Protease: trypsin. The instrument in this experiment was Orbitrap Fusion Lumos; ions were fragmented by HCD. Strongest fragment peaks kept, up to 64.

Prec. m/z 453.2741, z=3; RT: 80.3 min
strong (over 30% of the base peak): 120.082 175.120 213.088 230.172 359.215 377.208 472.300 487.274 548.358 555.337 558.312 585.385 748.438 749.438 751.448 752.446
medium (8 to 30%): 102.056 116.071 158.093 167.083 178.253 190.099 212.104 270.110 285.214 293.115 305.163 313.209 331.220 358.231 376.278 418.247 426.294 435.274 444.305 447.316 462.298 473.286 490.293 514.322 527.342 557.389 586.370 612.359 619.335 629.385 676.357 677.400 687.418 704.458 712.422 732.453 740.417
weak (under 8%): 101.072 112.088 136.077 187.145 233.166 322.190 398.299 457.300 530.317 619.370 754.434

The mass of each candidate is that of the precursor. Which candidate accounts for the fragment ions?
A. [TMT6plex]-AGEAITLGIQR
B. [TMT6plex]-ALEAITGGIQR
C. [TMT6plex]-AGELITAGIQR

Choice A ([TMT6plex]-AGEAITLGIQR).

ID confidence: 0.99
Ions assigned:
101.07	Imm-Q
102.06	Imm-E
112.09	Imm-R-NH3
158.09	y1-NH3+
175.12	y1+
230.17	tag ion
358.23	b2+
473.29	y4+
487.27	b3+
530.32	a4+
558.31	b4+
586.37	y5+
687.42	y6+
754.43	b6-H2O+